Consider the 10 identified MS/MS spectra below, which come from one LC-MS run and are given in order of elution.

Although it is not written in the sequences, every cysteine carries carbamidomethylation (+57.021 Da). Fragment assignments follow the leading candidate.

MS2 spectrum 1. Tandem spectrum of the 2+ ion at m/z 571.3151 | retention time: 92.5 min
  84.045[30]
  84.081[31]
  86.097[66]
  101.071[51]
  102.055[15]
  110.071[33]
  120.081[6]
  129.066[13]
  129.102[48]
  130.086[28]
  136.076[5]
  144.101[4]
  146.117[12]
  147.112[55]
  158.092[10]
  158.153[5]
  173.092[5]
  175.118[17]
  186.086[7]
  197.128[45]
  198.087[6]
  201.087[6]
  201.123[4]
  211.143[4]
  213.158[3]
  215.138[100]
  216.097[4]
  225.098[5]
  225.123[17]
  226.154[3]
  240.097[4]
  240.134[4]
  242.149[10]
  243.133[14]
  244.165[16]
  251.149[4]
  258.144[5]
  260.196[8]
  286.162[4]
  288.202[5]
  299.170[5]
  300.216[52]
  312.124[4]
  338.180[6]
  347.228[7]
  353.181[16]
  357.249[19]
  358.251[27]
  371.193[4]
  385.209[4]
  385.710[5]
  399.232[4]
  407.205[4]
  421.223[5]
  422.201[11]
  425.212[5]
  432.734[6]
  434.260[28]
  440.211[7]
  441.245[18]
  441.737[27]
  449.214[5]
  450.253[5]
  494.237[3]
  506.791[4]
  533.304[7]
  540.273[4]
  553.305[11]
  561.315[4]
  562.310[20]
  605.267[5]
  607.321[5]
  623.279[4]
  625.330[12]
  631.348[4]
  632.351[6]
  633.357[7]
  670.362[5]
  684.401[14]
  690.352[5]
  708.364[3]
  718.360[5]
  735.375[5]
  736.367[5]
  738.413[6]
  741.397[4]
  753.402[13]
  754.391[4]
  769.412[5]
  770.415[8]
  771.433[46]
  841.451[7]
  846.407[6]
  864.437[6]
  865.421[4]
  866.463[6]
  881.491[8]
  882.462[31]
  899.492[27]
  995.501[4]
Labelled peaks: Imm-E-H2O 84.045; Imm-K-NH3 84.081; Imm-L/I 86.097; Imm-Q 101.071; a1 102.055; Imm-H 110.071; y1-H2O 129.102; y1-NH3 130.086; y1 147.112; int QS-H2O 198.087; int SL 201.123; a2 215.138; int QS 216.097; int HS 225.098; b2-H2O 225.123; int IQ 242.149; b2 243.133; int LH 251.149; y2 260.196; y5++ 286.162; int SLH 338.180; y3 347.228; b3-H2O 353.181; b3 371.193; int SLHS 425.212; y4 434.260; b4-H2O 440.211; y8-H2O++ 441.245; y8-NH3++ 441.737; y8++ 450.253; y9++ 506.791; p-H2O++ 562.310; y6 684.401; b6-H2O 690.352; b6 708.364; y7 771.433; y8-NH3 882.462; y8 899.492
Interpretation: EIQSLHSSLK, probability 99%
PTMs: none
Explained intensity: 62%
From protein: Kinectin 1 (ktn1, E7F049)
Protein positions: 581-590

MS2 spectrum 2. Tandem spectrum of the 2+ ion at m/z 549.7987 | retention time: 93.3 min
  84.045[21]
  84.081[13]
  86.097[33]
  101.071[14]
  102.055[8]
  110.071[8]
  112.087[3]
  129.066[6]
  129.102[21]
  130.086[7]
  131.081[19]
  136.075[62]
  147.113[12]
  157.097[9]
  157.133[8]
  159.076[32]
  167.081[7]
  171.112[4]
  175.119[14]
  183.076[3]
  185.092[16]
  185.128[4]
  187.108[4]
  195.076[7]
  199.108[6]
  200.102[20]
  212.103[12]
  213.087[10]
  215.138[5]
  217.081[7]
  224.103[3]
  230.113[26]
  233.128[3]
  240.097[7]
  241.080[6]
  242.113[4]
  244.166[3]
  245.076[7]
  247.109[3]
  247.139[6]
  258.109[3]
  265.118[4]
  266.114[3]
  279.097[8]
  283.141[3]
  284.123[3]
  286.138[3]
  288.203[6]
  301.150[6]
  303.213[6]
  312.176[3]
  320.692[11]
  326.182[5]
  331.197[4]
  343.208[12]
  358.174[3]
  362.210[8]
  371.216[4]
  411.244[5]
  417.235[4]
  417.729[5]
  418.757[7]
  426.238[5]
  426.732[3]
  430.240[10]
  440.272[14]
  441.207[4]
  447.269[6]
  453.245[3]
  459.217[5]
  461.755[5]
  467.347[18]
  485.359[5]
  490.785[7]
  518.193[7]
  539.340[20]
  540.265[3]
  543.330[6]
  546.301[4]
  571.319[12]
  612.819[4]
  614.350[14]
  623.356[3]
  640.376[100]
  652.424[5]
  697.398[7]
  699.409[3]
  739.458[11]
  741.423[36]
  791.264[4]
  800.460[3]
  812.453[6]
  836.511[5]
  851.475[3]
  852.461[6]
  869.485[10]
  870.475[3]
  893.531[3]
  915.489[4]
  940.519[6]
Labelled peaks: Imm-R-NH3 112.087; a2 131.081; b2 159.076; y1 175.119; b3-H2O 212.103; b3 230.113; int ASAA 301.150; y6-NH3++ 312.176; y6++ 320.692; y9-H2O++ 426.238; y9-NH3++ 426.732; b6-H2O 441.207; b6 459.217; y10-H2O++ 461.755; y6-NH3 623.356; y6 640.376; y9-H2O 851.475; y9-NH3 852.461; y9 869.485; y10 940.519
Interpretation: ASASAAPATPVR, probability 85%; alternatively ASAASAPATPVR, probability 5%
These differ by one swap of neighbours.
PTMs: none
Explained intensity: 29%
From protein: Si:ch211-76l23.4 (si:ch211-76l23.4, I3IT78)
Protein positions: 122-133
Probable co-eluting peptide: QEYDESGPSIVHRK/3 at m/z 548.94, with y1 147.113; b2 258.109; y2 303.213; y3 440.272; y4 539.340; y5 652.424; y6 739.458; y7 836.511; y8 893.531

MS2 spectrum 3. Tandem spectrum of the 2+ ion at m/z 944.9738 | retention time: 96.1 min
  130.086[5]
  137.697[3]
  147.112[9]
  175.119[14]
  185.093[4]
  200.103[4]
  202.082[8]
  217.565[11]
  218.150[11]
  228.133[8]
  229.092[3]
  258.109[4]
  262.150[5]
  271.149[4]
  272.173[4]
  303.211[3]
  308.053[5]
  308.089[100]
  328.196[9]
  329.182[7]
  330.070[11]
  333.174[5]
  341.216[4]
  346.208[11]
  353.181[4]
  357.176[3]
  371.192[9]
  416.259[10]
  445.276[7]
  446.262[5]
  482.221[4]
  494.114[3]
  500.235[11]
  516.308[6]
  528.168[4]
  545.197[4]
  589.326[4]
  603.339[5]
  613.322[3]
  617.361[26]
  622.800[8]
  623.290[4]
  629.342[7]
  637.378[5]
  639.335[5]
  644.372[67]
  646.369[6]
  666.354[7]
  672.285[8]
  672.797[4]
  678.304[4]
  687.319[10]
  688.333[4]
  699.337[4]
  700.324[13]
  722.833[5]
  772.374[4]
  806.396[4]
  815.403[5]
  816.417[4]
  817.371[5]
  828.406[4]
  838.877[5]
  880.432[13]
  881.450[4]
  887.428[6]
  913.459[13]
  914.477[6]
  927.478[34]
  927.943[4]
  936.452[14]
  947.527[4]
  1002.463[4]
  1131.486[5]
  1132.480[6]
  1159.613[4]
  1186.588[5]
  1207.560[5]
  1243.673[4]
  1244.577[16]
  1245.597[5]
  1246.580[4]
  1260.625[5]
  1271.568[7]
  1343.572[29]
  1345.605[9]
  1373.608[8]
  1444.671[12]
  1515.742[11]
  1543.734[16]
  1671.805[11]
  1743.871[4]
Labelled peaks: y1-NH3 130.086; y1 147.112; y2 218.150; int GNG 229.092; b2 271.149; y3-H2O 328.196; y3-NH3 329.182; y3 346.208; y4 445.276; y5 516.308; b12++ 622.800; b13-H2O++ 678.304; b13++ 687.319; b14++ 722.833; b15++ 772.374; b8 828.406; b9 927.478; p-NH3++ 936.452; b12 1244.577; b13 1373.608; b14 1444.671; a15 1515.742; b15 1543.734; b16 1671.805
Interpretation: NRVGNGETVTTDEAVQAK, probability 99%
PTMs: none
Explained intensity: 28%
From protein: Titin isoform X1 (ttn.1, A0AC58GHJ4)
Protein positions: 7442-7459

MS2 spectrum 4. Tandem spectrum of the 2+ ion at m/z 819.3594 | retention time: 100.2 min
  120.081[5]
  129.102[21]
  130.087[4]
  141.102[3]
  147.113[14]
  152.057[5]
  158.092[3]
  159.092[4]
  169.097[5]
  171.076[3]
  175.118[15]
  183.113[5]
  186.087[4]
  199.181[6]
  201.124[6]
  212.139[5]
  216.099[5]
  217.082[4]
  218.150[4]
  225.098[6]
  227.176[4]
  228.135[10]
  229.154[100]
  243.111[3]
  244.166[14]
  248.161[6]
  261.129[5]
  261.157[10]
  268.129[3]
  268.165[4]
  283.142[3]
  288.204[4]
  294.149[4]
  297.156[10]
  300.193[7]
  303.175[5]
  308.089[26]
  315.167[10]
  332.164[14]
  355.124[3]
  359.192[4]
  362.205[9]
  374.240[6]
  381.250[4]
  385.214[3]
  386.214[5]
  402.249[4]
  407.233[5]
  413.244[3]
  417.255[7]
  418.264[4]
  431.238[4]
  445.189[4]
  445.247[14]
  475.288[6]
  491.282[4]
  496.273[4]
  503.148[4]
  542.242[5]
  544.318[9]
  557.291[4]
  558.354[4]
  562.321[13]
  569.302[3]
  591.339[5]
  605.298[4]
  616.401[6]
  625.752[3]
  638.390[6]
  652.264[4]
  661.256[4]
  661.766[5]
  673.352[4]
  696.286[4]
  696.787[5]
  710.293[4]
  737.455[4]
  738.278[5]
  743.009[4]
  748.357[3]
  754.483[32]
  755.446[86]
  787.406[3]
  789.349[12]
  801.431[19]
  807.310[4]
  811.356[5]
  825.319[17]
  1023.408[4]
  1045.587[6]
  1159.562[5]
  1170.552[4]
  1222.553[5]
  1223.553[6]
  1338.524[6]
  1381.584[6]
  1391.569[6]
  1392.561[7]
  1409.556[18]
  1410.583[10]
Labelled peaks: a2 158.092; b2 186.087; b3-H2O 225.098; y2 229.154; b3 243.111; int NAP 283.142; y3 300.193; b4-NH3 355.124; b13-NH3++ 661.256; b14-H2O++ 696.286; b14-NH3++ 696.787; b7 738.278; b8-H2O 807.310; b8 825.319; b10 1023.408; b13 1338.524; b14-H2O 1391.569; b14-NH3 1392.561; b14 1409.556
Interpretation: ANGENDHSPTSNNAPL, probability 90%
PTMs: none
Explained intensity: 25%
From protein: Tpd52 like 2a isoform X1 (tpd52l2a, A0A8M2BEH5)
Protein positions: 204-219

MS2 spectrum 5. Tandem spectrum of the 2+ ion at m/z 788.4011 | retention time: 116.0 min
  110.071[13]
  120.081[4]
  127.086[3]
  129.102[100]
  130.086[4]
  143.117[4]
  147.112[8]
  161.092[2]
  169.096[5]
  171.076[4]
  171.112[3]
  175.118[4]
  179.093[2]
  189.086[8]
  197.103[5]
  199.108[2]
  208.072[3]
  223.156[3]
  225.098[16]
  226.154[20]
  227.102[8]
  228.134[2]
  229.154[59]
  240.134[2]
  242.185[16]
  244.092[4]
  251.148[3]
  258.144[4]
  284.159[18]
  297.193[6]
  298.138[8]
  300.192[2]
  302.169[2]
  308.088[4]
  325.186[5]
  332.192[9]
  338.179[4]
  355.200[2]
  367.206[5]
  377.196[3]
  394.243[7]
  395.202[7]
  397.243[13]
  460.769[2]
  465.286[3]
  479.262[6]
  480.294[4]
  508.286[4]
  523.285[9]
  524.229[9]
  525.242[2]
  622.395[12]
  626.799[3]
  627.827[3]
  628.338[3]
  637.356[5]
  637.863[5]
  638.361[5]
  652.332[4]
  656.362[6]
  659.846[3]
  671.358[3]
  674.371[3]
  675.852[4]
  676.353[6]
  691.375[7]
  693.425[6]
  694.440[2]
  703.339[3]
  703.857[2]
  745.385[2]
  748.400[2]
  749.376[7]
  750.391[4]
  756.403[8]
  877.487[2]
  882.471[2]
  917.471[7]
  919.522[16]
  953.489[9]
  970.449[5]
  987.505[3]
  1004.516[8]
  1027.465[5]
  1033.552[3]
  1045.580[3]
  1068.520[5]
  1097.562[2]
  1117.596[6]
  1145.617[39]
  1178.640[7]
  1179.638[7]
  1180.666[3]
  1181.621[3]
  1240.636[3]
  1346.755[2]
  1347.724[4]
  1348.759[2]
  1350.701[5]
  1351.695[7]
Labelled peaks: Imm-H 110.071; Imm-F 120.081; y1-H2O 129.102; y1-NH3 130.086; a2 143.117; y1 147.112; b2 171.112; b3-H2O 240.134; b3 258.144; y3 332.192; a4 367.206; b4-H2O 377.196; b4 395.202; y4 479.262; a5 480.294; b5 508.286; y12++ 703.339; p-CH4SO++ 756.403; y9-CH4SO 1004.516; y9 1068.520; y10-CH4SO 1117.596
Interpretation: AVSHLNNTM[+15.9949]LFGQK, probability 90%
PTMs: oxidation on M9
Explained intensity: 30%
From protein: Heterogeneous nuclear ribonucleoprotein L (hnrnpl, Q7ZW09)
Protein positions: 382-395

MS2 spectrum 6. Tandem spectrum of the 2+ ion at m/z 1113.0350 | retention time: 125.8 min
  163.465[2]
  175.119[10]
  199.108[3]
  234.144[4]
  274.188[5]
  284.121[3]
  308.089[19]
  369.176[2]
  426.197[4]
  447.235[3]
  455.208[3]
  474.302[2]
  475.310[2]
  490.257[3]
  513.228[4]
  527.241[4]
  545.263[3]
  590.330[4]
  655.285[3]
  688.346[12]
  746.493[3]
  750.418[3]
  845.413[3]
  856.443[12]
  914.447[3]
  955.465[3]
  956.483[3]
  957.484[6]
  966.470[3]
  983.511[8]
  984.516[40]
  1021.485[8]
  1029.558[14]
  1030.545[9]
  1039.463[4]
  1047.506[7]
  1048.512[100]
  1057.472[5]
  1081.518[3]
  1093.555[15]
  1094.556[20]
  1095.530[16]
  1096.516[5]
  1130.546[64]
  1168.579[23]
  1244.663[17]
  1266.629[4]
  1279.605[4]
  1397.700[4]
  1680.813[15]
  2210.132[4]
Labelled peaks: b2 199.108; y2 234.144; int PAD 284.121; b4-H2O 369.176; b5-H2O 426.197; int PADTQ 513.228; b6-H2O 527.241; b6 545.263; y6 688.346; y8 856.443; y9 957.484; b11-H2O 1039.463; b11 1057.472; y11 1168.579; y12-NH3 1279.605; y13 1397.700; y16 1680.813
Interpretation: TPSTGTPADTQPNTPAPEDLSK, probability 90%
PTMs: none
Explained intensity: 22%
From protein: Chromodomain helicase DNA-binding protein 4b (chd4b, F1RBT2)
Protein positions: 1553-1574

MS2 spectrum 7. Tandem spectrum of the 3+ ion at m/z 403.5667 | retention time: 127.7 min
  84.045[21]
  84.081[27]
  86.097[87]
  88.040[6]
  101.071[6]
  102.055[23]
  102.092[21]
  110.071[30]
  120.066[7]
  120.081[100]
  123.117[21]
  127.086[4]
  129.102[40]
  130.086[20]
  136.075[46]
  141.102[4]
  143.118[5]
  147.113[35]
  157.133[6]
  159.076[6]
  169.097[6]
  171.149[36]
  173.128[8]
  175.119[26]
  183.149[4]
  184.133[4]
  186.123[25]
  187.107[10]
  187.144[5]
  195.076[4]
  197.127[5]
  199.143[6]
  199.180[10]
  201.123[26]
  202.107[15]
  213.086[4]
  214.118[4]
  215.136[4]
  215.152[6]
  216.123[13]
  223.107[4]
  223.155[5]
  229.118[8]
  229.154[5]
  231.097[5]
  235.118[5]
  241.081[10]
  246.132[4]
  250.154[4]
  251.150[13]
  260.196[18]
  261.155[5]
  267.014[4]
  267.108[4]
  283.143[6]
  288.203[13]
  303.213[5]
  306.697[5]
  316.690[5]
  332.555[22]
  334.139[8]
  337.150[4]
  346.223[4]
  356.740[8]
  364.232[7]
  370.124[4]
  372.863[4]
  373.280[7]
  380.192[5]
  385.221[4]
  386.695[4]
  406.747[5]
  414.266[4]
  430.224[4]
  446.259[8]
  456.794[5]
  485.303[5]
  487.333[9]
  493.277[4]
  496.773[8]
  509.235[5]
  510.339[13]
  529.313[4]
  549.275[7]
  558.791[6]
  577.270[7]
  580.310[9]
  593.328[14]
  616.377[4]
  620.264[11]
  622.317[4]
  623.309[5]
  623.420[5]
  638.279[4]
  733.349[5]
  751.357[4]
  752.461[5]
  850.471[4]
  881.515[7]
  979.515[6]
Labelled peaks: Imm-E-H2O 84.045; Imm-K-NH3 84.081; Imm-L/I 86.097; Imm-E 102.055; Imm-H 110.071; y1-H2O 129.102; y1-NH3 130.086; y1 147.113; a2 171.149; y3++ 187.144; b2 199.143; y2 260.196; int IHI 364.232; y3 373.280; int EIH 380.192; int EIHI 493.277; y8-H2O++ 496.773; int EEIH 509.235; y4 510.339; y5 623.420; y6 752.461; y7 881.515
Interpretation: VVEEEIHILK, probability 99%
PTMs: none
Explained intensity: 37%
From protein: Plectin (pleca, A0A8M9P1W1)
Protein positions: 2132-2141

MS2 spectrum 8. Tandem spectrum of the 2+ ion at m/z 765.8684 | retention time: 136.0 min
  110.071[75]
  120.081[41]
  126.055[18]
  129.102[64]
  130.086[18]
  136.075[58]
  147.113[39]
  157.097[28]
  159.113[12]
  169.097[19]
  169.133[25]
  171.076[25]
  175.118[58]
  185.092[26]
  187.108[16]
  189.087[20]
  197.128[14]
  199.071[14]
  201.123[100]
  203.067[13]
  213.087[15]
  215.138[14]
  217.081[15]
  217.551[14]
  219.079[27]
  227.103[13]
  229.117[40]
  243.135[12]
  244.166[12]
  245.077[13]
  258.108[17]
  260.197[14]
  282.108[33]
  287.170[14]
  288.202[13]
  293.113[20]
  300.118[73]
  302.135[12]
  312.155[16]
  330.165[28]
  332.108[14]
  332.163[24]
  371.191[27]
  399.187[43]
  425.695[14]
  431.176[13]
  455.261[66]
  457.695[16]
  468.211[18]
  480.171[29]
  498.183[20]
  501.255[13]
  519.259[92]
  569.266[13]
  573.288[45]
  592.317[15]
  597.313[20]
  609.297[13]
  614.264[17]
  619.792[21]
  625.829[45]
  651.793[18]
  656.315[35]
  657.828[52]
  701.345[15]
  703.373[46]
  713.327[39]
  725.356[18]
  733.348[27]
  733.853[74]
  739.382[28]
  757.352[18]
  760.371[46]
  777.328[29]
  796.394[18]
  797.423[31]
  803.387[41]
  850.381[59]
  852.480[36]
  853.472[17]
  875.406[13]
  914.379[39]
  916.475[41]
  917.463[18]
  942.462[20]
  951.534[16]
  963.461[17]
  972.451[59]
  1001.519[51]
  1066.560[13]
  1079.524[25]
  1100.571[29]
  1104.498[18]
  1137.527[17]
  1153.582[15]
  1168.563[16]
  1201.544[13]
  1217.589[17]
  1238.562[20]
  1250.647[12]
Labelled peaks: Imm-H 110.071; Imm-F 120.081; y1-H2O 129.102; y1-NH3 130.086; y1 147.113; a2 189.087; b2-H2O 199.071; b2 217.081; int PSD-H2O 282.108; y3-CH4SO 287.170; int PSD 300.118; int SDV 302.135; int PSDV 399.187; y5-CH4SO 455.261; b5-H2O 498.183; y5 519.259; y6-CH4SO 592.317; y11++ 609.297; y12-CH4SO++ 625.829; y6 656.315; y12++ 657.828; y13++ 701.345; y7-CH4SO 739.382; p-NH3++ 757.352; y7 803.387; b8 875.406; y8 916.475; y9-CH4SO 951.534; y10-CH4SO 1066.560; y11 1217.589; y12-CH4SO 1250.647
Interpretation: ESPSDVLFHPAGM[+15.9949]K, probability 99%
PTMs: oxidation on M13
Explained intensity: 36%
From protein: Reticulon (rtn1a, Q4G5V7)
Protein positions: 334-347

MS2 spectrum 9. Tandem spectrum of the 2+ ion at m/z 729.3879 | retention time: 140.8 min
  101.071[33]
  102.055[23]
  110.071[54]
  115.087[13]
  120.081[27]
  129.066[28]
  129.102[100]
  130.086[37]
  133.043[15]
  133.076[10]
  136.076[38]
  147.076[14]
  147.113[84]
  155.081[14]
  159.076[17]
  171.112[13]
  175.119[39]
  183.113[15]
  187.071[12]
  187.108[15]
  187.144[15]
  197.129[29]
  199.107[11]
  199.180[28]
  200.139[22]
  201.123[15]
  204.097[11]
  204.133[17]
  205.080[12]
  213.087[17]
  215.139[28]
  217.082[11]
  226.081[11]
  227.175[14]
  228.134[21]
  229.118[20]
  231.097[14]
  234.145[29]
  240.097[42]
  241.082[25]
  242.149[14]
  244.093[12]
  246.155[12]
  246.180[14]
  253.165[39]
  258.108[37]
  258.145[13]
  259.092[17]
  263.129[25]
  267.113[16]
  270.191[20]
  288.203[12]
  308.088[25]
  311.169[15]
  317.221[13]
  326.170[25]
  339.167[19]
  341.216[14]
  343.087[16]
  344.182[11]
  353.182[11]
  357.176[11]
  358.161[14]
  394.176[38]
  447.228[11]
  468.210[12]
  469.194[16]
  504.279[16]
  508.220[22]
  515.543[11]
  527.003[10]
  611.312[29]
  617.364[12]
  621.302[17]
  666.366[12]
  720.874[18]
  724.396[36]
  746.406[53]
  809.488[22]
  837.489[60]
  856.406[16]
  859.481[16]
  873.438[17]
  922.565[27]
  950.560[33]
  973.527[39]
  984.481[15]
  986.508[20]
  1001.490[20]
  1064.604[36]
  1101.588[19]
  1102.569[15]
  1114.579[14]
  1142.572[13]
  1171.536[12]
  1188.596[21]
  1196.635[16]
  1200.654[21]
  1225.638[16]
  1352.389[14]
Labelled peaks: Imm-E 102.055; y1-H2O 129.102; y1-NH3 130.086; Imm-C(cam) 133.043; y1 147.113; y2 234.145; b2-NH3 253.165; b2 270.191; int IIN 341.216; int EDI 358.161; y3 394.176; y4 508.220; b5 611.312; y5 621.302; p-NH3++ 720.874; b6 724.396; a7 809.488; b7 837.489; a8 922.565; b8 950.560; b9 1064.604; y10 1188.596
Interpretation: IRPEDIIINCSK, probability 90%
PTMs: only the fixed ones
Explained intensity: 33%

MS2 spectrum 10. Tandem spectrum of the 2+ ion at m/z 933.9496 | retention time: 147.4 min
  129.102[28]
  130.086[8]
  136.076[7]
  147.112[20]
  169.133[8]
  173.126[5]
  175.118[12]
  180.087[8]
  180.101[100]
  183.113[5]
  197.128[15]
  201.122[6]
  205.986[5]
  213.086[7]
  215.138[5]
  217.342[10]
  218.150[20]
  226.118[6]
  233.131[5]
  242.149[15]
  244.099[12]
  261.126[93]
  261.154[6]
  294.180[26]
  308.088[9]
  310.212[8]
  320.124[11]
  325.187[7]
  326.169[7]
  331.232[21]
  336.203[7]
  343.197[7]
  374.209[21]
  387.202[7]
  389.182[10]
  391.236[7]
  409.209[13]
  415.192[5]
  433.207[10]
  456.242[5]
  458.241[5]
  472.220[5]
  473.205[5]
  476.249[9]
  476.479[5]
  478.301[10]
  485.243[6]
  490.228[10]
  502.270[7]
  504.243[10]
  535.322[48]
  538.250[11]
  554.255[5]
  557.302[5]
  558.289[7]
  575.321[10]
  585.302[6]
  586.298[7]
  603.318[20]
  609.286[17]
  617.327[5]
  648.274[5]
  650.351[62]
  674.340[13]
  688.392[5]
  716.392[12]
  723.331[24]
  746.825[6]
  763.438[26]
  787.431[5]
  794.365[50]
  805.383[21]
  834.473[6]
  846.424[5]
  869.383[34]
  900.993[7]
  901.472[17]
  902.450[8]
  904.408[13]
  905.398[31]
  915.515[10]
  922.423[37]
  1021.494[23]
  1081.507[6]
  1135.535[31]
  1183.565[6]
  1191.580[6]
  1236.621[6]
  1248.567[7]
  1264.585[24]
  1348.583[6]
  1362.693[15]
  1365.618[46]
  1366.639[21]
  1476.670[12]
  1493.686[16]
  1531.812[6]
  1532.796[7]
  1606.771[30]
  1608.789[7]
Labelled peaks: y1-H2O 129.102; y1-NH3 130.086; y1 147.112; b2-CH4SO 197.128; a2 233.131; int LQ 242.149; b2 261.126; y2 294.180; b3-CH4SO 310.212; int LQT-H2O 325.187; int LQT 343.197; b3 374.209; int M[+15.9949]LQ 389.182; y3 409.209; b4-NH3 485.243; b4 502.270; y4 538.250; a5 575.321; b5-H2O 585.302; b5-NH3 586.298; b5 603.318; y5 609.286; y6 723.331; y7 794.365; y8-H2O 904.408; y8-NH3 905.398; y8 922.423; y9 1021.494; y10 1135.535; y11 1264.585; y12-NH3 1348.583; y12 1365.618; y13-NH3 1476.670; y13 1493.686; y14 1606.771
Interpretation: LM[+15.9949]LQTENVQANAEDFK, probability 99%
PTMs: oxidation on M2
Explained intensity: 48%
From protein: Beaded filament structural protein 2, phakinin (bfsp2, A0A286YA92)
Protein positions: 154-169

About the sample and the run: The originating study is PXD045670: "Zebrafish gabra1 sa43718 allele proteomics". Sample source (organism): Danio rerio. Proteomics of whole brain homogenates from zebrafish larvae carrying the gabra1 sa43718 nonsense allele compared with wildtype siblings. Pools of nine brains per genotype with two biological replicates were analysed to find proteins with abnormal expression after loss of gabra1 function. Experimental condition: material: whole brain homogenate. The digest was prepared with trypsin. The spectra were recorded on Q Exactive.